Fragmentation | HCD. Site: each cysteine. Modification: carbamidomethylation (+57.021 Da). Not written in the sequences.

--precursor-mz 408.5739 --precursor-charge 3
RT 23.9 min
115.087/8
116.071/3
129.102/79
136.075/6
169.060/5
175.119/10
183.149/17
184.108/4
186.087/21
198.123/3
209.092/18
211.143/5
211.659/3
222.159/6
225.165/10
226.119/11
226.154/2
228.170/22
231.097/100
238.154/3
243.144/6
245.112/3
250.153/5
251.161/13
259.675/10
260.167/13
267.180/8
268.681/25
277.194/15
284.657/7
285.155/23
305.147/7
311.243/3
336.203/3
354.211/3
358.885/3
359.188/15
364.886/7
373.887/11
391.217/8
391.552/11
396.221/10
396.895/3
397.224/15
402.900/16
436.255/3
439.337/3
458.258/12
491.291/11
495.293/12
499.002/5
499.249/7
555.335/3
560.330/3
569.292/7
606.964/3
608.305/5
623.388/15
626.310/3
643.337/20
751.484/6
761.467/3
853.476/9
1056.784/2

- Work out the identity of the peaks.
  231.097 [y2 +PD]; 359.188 [y3 +K]; 458.258 [y4 +V]; 643.337 [y6 +GQ]; 853.476 [y8 +PI]; 491.291 [y9²⁺ +K]; 555.335 [y10²⁺ +K]; 243.144 [b2 +NK]; 569.292 [y5-NH3]; 284.657 [y5-H2O²⁺]; 626.310 [y6-NH3]; 226.119 [b2-NH3]; 354.211 [b3-NH3]; 402.900 [p-NH3³⁺]; 285.155 [int GQV]; 396.221 [int PIGQ]; 495.293 [int PIGQV]; 623.388 [int PIGQVK]

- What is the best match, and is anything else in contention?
  NKKPIGQVKPD 99%

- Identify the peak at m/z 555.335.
  At m/z 555.335 the ion is y10²⁺, which denotes the last 10 residues (KKPIGQVKPD), charge 2+.

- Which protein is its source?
  Centrosome and spindle pole-associated protein 1 (CSPP1, Q1MSJ5), residues 211 to 221.

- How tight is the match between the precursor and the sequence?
  A theoretical m/z of 408.5751 puts the error at -2.9 ppm.